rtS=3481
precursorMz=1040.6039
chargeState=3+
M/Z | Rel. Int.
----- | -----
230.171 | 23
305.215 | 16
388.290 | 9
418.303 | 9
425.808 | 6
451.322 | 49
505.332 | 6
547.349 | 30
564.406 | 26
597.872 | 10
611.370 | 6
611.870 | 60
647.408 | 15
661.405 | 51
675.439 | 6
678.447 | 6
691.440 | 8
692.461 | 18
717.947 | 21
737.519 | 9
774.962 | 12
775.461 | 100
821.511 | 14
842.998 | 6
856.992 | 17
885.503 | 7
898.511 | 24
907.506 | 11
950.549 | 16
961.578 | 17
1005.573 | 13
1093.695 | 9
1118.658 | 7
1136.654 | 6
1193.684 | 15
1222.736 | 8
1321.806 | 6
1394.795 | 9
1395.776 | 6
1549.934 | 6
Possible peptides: {"[TMTpro]-K[TMTpro]LGADEVIDYTLGSVEEQLK[TMTpro]": "highly likely, 90%"}
Chemical formula: C121[13C]21H234N26[15N]6O44 | Calculated monoisotopic mass: 3118.7583 Da | Explained intensity: 73% | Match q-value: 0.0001 | Protein: NAD(P)H oxidoreductase RTN4IP1, mitochondrial (Rtn4ip1, Q924D0) | Taxon: Mus musculus | Stretches of unproven order: G3-D5, T11-L12, S14-V15
What each peak is:
| m/z | ion |
|---|---|
| 305.215 | tag ion |
| 425.808 | b2^2+ |
| 451.322 | y1 |
| 547.349 | b5^2+ |
| 564.406 | y2 |
| 611.870 | b6^2+ |
| 661.405 | b7^2+ |
| 675.439 | y3-17 |
| 692.461 | y3 |
| 717.947 | b8^2+ |
| 737.519 | b1 |
| 775.461 | b9^2+ |
| 821.511 | y4 |
| 856.992 | b10^2+ |
| 898.511 | b11-18^2+ |
| 950.549 | y5 |
| 1093.695 | b5 |
| 1136.654 | y7 |
| 1193.684 | y8 |
| 1222.736 | b6 |
| 1321.806 | b7 |

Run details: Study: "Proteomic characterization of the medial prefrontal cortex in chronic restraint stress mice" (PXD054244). Organism: Mus musculus. Recorded for this sample: material: medial prefrontal cortex. The proteins underwent trypsin digestion. Tandem mass spectra were obtained on Orbitrap Fusion Lumos.